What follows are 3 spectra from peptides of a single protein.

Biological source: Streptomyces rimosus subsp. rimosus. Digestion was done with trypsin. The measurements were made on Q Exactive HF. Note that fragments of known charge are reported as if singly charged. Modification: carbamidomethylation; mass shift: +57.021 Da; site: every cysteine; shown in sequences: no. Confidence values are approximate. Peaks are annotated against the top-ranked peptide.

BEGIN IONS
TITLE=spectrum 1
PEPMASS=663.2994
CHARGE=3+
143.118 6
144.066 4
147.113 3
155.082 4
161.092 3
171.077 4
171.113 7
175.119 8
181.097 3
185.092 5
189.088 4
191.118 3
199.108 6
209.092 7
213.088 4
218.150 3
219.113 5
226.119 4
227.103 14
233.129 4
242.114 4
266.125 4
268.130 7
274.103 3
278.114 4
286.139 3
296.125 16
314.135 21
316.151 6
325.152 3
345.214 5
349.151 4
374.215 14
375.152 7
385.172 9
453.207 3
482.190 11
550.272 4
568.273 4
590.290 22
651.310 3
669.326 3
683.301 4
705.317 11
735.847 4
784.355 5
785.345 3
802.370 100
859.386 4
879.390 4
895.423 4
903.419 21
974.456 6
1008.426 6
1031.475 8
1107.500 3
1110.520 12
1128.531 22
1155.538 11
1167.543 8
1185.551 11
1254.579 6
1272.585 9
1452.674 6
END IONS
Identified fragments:
- 175.119: y1
- 374.215: y3
- 590.290: y5
- 705.317: y6
- 802.370: y7
- 903.419: y8
- 974.456: y9
- 1031.475: y10
- 1128.531: y11
- 1185.551: y12
- 1272.585: y13
- 735.847: y15++
- 144.066: b1
- 784.355: y7-H2O
- 1110.520: y11-H2O
- 1167.543: y12-H2O
- 1254.579: y13-H2O
- 1452.674: y15-H2O
- 227.103: b2-H2O
- 314.135: b3-H2O
- 385.172: b4-H2O
- 155.082: internal-GP
- 161.092: internal-TS-CO
- 171.077: internal-TS-H2O
- 171.113: internal-PT-CO
- 181.097: internal-PT-H2O
- 185.092: internal-DP-CO
- 189.088: internal-TS
- 199.108: internal-PT
- 213.088: internal-DP
- 226.119: internal-PGA
- 242.114: internal-SGP
- 268.130: internal-PTS-H2O
- 274.103: internal-SAD
- 286.139: internal-PTS
- 375.152: internal-TSAD
ID: (ac)-TTSADPTSGPGATPDTDQAR
P(correct): 99%
Other candidates: nothing close

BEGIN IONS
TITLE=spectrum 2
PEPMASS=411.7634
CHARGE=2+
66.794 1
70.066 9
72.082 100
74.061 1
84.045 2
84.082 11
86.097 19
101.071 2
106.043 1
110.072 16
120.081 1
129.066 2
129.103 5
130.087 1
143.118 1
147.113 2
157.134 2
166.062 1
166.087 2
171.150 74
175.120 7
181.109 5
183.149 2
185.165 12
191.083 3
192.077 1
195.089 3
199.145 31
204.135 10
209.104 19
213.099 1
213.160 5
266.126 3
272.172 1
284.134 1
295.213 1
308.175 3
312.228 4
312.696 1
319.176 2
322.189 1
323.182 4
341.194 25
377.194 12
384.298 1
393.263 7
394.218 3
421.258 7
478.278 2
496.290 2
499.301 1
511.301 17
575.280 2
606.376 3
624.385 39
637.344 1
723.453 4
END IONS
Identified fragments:
- 147.113: y1
- 204.135: y2
- 341.194: y3
- 511.301: y5
- 624.385: y6
- 312.696: y6++
- 723.453: y7
- 199.145: b2
- 312.228: b3
- 129.103: y1-H2O
- 130.087: y1-NH3
- 323.182: y3-H2O
- 394.218: y4-H2O
- 171.150: a2
- 181.109: internal-AH-CO
- 185.165: internal-VL-CO
- 195.089: internal-HG
- 209.104: internal-AH
- 213.160: internal-VL
- 266.126: internal-AHG
- 308.175: internal-VAH
- 421.258: internal-LVAH
- 72.082: imm(V)
- 84.082: imm(K-NH3)
- 86.097: imm(L/I)
- 110.072: imm(H)
ID: VVLVAHGK
P(correct): 99%
Other candidates: nothing close

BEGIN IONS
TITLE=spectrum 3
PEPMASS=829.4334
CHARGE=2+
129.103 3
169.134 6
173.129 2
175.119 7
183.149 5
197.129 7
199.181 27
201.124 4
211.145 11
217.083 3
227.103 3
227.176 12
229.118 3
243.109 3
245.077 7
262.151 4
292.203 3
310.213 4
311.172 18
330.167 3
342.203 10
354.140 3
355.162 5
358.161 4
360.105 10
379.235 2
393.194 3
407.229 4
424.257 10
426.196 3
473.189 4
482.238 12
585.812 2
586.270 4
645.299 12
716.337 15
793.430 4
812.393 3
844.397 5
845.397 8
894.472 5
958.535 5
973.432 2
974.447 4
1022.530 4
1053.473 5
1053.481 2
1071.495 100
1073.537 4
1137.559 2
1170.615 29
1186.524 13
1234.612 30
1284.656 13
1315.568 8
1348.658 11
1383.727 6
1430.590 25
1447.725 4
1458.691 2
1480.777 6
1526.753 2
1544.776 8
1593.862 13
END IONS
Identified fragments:
- 175.119: y1
- 393.194: y3
- 793.430: y7
- 894.472: y8
- 1022.530: y9
- 1137.559: y10
- 1234.612: y11
- 1348.658: y12
- 1447.725: y13
- 1544.776: y14
- 211.145: b2
- 310.213: b3
- 424.257: b4
- 958.535: y9-CH4SO
- 1170.615: y11-CH4SO
- 1284.656: y12-CH4SO
- 1383.727: y13-CH4SO
- 1480.777: y14-CH4SO
- 1526.753: y14-H2O
- 292.203: b3-H2O
- 407.229: b4-NH3
- 183.149: a2
- 311.172: internal-PVN
- 426.196: internal-VNPD
ID: IPVNPDQTSSIIAM(ox)R
P(correct): 99%
Other candidates: nothing close

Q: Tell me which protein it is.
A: Major membrane protein I (mmpI3, A0ABY3YTV6).

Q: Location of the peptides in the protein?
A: TTSADPTSGPGATPDTDQAR (2-21), VVLVAHGK (138-145), IPVNPDQTSSIIAMR (393-407).

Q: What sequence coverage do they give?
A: 43 of 472 residues, which is 9%.